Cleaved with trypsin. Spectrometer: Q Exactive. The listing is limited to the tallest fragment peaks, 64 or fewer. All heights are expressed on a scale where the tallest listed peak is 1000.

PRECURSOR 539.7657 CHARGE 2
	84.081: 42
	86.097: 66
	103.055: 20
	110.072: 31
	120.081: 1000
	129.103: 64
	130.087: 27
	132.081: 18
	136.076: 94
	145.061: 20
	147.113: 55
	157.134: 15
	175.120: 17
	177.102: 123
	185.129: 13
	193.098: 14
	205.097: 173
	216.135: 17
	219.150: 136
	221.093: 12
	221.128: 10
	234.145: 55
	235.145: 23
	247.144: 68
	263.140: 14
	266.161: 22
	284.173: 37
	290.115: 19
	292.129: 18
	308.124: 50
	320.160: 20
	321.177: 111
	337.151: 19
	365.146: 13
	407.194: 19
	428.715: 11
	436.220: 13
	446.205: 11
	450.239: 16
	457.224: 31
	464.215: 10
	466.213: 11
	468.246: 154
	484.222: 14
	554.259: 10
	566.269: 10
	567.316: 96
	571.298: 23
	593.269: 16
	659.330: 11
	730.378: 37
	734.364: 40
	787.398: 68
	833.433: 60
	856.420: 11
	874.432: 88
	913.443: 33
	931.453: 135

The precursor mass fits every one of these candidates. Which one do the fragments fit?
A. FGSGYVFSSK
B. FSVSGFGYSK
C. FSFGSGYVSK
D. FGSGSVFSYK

Candidate A: FGSGYVFSSK. b and y ions that find a matching peak: 11 for A, 3 for B, 3 for C and 7 for D.

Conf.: almost certain, 99%
Annotation:
m/z 84.081: K-NH3 immonium
m/z 120.081: F immonium
m/z 129.103: y1-H2O
m/z 130.087: y1-NH3
m/z 136.076: Y immonium
m/z 145.061: GS internal
m/z 147.113: y1
m/z 177.102: a2
m/z 193.098: GY-CO internal
m/z 205.097: b2
m/z 216.135: y2-H2O
m/z 219.150: VF-CO internal
m/z 221.093: GY internal
m/z 234.145: y2
m/z 235.145: YV-CO internal
m/z 247.144: VF internal
m/z 263.140: YV internal
m/z 290.115: SGY-H2O internal
m/z 292.129: b3
m/z 308.124: SGY internal
m/z 320.160: GYV internal
m/z 321.177: y3
m/z 365.146: GSGY internal
m/z 407.194: SGYV internal
m/z 428.715: y8-H2O^2+
m/z 450.239: y4-H2O
m/z 457.224: y9-H2O^2+
m/z 468.246: y4
m/z 567.316: y5
m/z 593.269: b6-H2O
m/z 730.378: y6
m/z 787.398: y7
m/z 856.420: y8-H2O
m/z 874.432: y8
m/z 913.443: y9-H2O
m/z 931.453: y9